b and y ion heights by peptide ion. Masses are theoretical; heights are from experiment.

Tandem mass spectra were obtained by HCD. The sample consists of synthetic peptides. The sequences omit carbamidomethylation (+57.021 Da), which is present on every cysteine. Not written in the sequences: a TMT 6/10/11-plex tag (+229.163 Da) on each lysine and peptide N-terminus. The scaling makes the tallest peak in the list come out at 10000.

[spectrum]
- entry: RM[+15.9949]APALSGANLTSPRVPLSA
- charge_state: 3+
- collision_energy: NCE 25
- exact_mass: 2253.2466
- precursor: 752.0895
m/z | RA | Annotation
:-: | :-: | :-:
550.808 | 3333 | b9^2
607.829 | 10000 | b10^2
664.371 | 10000 | b11^2
714.895 | 6665 | b12^2
739.446 | 3333 | y7
758.411 | 3333 | b13^2
826.478 | 3333 | y8
927.526 | 6665 | y9

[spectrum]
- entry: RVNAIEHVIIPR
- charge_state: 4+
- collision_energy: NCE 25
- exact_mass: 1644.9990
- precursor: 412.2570
m/z | RA | Annotation
:-: | :-: | :-:
175.119 | 500 | y1
272.172 | 1600 | y2
299.208 | 300 | y5^2
335.714 | 200 | b4^2
350.540 | 4900 | b7^3
367.737 | 300 | y6^2
383.563 | 1300 | b8^3
385.256 | 3201 | y3
392.256 | 500 | b5^2
421.257 | 400 | b9^3
432.259 | 100 | y7^2
456.777 | 8198 | b6^2
498.340 | 7300 | y4
525.306 | 10000 | b7^2
574.841 | 900 | b8^2
597.408 | 1200 | y5
631.383 | 100 | b9^2
912.546 | 800 | b6

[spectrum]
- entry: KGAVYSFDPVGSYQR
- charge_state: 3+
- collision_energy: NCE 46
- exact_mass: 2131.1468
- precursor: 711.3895
m/z | RA | Annotation
:-: | :-: | :-:
175.119 | 3999 | y1
294.218 | 700 | b1^2
303.178 | 700 | y2
322.728 | 2700 | b2^2
358.247 | 8301 | b3^2
407.781 | 4299 | b4^2
466.241 | 500 | y3
489.313 | 2700 | b5^2
532.829 | 2000 | b6^2
553.273 | 400 | y4
587.428 | 1000 | b1
606.363 | 300 | b7^2
610.294 | 2600 | y5
644.450 | 1100 | b2
663.877 | 3999 | b8^2
709.363 | 1400 | y6
715.487 | 1899 | b3
806.416 | 10000 | y7
814.555 | 1100 | b4
977.618 | 400 | b5
1064.651 | 200 | b6
1155.543 | 200 | y10

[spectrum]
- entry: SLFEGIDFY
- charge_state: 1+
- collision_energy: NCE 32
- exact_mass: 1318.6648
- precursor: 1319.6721
m/z | RA | Annotation
:-: | :-: | :-:
317.202 | 1899 | b1
430.286 | 3501 | b2
577.355 | 3401 | b3
706.397 | 5000 | b4
763.419 | 6499 | b5
876.503 | 2900 | b6
991.530 | 10000 | b7
1138.598 | 1801 | b8

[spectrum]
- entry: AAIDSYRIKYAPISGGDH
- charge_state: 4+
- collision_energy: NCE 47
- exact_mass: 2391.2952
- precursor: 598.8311
m/z | RA | Annotation
:-: | :-: | :-:
156.077 | 10000 | y1
271.104 | 900 | y2
301.207 | 1700 | b1
328.125 | 300 | y3
372.244 | 2000 | b2
385.147 | 500 | y4
472.179 | 800 | y5
485.328 | 800 | b3
503.780 | 200 | b7^2
547.324 | 200 | b10^3
571.003 | 200 | b11^3
600.355 | 2000 | b4
603.354 | 100 | b12^3
682.315 | 100 | y7
687.387 | 700 | b5
850.451 | 100 | b6

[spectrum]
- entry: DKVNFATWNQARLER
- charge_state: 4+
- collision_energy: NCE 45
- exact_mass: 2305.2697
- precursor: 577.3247
m/z | RA | Annotation
:-: | :-: | :-:
175.119 | 10000 | y1
287.177 | 230 | y4^2
304.162 | 1035 | y2
322.696 | 575 | y5^2
345.197 | 4368 | b1
351.731 | 2644 | b2^2
386.725 | 230 | y6^2
401.265 | 1954 | b3^2
417.246 | 2069 | y3
443.746 | 345 | y7^2
458.287 | 8853 | b4^2
531.821 | 4253 | b5^2
536.786 | 460 | y8^2
567.340 | 3103 | b6^2
587.310 | 460 | y9^2
617.863 | 1265 | b7^2
622.828 | 345 | y10^2
644.384 | 460 | y5
654.701 | 230 | y14^3
696.363 | 460 | y11^2
711.393 | 230 | b14^3
753.384 | 345 | y12^2
802.918 | 115 | y13^2
886.485 | 115 | y7
915.566 | 230 | b4
1062.635 | 115 | b5

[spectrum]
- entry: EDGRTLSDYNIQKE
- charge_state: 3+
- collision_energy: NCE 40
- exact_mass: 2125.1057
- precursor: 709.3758
m/z | RA | Annotation
:-: | :-: | :-:
148.060 | 900 | y1
344.185 | 1200 | b4^2
359.213 | 1100 | b1
394.709 | 400 | b5^2
474.240 | 3501 | b2
494.767 | 400 | b7^2
505.318 | 3501 | y2
531.261 | 500 | b3
552.280 | 10000 | b8^2
633.377 | 3301 | y3
633.812 | 700 | b9^2
687.362 | 200 | b4
690.833 | 3501 | b10^2
746.461 | 1300 | y4
747.375 | 400 | b11^2
788.410 | 100 | b5
811.405 | 800 | b12^2
826.944 | 1400 | y12^2
860.504 | 800 | y5
884.457 | 800 | y13^2
1023.567 | 1700 | y6
1103.553 | 1000 | b8
1138.594 | 200 | y7
1225.626 | 300 | y8
1266.616 | 200 | b9
1380.659 | 400 | b10

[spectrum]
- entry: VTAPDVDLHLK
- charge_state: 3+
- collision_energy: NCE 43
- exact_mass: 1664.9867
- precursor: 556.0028
m/z | RA | Annotation
:-: | :-: | :-:
313.713 | 3501 | y3^2
329.239 | 2500 | b1
370.255 | 200 | y4^2
376.276 | 7300 | y1
427.768 | 100 | y5^2
430.286 | 3101 | b2
477.303 | 100 | y6^2
489.360 | 10000 | y2
501.323 | 5298 | b3
583.343 | 300 | y8^2
626.419 | 2100 | y3
713.403 | 4500 | b5
739.503 | 500 | y4
812.472 | 400 | b6
854.530 | 300 | y5
927.498 | 3701 | b7
1040.583 | 500 | b8

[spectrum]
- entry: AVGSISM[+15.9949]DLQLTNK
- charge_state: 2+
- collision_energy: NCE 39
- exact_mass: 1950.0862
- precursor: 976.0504
m/z | RA | Annotation
:-: | :-: | :-:
301.207 | 10000 | b1
376.276 | 4800 | y1
400.276 | 5000 | b2
457.297 | 3000 | b3
490.319 | 4199 | y2
544.329 | 6299 | b4
591.366 | 4800 | y3
657.413 | 3000 | b5
704.450 | 2900 | y4
744.445 | 2400 | b6
832.509 | 1500 | y5
945.593 | 2300 | y6
1006.508 | 600 | b8
1060.620 | 700 | y7
1119.592 | 200 | b9
1247.650 | 200 | b10
1360.734 | 100 | b11

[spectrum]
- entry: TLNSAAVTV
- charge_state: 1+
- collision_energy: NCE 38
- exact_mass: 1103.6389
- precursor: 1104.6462
m/z | RA | Annotation
:-: | :-: | :-:
219.134 | 400 | y2
331.218 | 8901 | b1
444.302 | 4800 | b2
558.345 | 6802 | b3
645.377 | 7798 | b4
716.414 | 10000 | b5
787.451 | 8398 | b6
886.520 | 1801 | b7
987.567 | 400 | b8

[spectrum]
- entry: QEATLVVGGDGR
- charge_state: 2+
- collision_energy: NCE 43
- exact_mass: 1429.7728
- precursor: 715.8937
m/z | RA | Annotation
:-: | :-: | :-:
175.119 | 2600 | y1
232.140 | 10000 | y2
347.167 | 200 | y3
358.229 | 3201 | b1
404.189 | 300 | y4
461.210 | 700 | y5
487.271 | 4199 | b2
558.308 | 3501 | b3
560.279 | 500 | y6
659.347 | 4800 | y7
772.431 | 1899 | y8
871.509 | 600 | b6
873.479 | 200 | y9
944.516 | 400 | y10
1073.559 | 200 | y11

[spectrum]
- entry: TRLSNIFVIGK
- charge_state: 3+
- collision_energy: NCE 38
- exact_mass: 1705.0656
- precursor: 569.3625
m/z | RA | Annotation
:-: | :-: | :-:
244.163 | 400 | b2^2
273.694 | 400 | y3^2
344.221 | 300 | b4^2
376.276 | 1500 | y1
401.243 | 2800 | b5^2
433.297 | 10000 | y2
457.785 | 3301 | b6^2
487.319 | 100 | b2
531.319 | 8701 | b7^2
546.381 | 8999 | y3
580.853 | 5000 | b8^2
637.395 | 1100 | b9^2
645.450 | 3501 | y4
665.906 | 300 | b10^2
687.435 | 100 | b4
792.518 | 1500 | y5
801.478 | 700 | b5
905.602 | 200 | y6
914.562 | 900 | b6
1061.630 | 1100 | b7
1160.699 | 600 | b8
1273.783 | 200 | b9